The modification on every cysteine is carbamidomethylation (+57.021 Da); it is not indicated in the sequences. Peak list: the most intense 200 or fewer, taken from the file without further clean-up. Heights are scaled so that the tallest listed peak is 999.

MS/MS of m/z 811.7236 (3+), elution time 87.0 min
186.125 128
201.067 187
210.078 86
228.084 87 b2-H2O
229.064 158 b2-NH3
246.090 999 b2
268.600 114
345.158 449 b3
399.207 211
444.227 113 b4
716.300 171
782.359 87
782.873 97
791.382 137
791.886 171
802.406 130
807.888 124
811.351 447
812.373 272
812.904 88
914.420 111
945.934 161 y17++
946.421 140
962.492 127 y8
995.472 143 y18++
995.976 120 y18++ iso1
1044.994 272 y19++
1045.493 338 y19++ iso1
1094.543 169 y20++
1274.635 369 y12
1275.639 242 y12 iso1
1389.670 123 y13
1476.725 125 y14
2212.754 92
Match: MNVVVNYHSDPSGAEETIETIK
ID confidence: fairly confident, 90%
PTMs: none
Elemental formula: C104H165N27O38S
Monoisotopic mass: 2432.1530 Da
Mass error: -1.6 ppm
Protein's organism: Bacillus atrophaeus
Order taken from the database: M1-N2, N6-H8, P11-A14, E15-K22

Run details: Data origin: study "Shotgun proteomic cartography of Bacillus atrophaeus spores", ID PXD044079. The biological source of the sample is Bacillus atrophaeus ATCC 9372. Sample details: strain: ATCC 9372; material: spores; extract: SDS-PAGE single band, trypsin digest. Proteolytic enzyme: trypsin. Analysis was carried out on Q Exactive HF.